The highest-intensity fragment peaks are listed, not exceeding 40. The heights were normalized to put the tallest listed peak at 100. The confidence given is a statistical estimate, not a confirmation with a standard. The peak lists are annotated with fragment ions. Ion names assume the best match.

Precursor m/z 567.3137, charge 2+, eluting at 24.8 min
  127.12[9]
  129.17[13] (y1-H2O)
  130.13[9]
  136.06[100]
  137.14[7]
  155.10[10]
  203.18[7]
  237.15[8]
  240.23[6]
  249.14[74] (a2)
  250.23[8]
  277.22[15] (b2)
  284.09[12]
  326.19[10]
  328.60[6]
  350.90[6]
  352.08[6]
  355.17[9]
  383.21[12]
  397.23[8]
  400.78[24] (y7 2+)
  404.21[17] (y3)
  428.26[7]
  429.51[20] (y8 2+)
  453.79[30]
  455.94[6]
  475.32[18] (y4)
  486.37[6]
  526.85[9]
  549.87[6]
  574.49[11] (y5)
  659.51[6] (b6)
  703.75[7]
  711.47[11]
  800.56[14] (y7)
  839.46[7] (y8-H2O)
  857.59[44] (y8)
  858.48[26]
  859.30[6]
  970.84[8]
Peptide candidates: {"YLGPEVAKEK": "99%"}
Modified residues: none | Chemical formula: C52H84N12O16 | Calculated monoisotopic mass: 1132.6128 Da | Intensity explained: 43% | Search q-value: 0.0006 | Residues the ladder does not order: Y1-L2, P4-E5, K8-K10

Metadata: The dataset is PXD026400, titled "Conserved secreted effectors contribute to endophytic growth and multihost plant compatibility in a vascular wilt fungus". The origin of the sample is Fusarium oxysporum f. sp. lycopersici 4287. Recorded for this sample: strain: 4287; extract: secreted proteins, 3 kDa cutoff concentrate, in-gel trypsin digest. The enzyme used for digestion was trypsin. The instrument was LTQ Orbitrap Elite. Fragment tolerance: 0.5 m/z.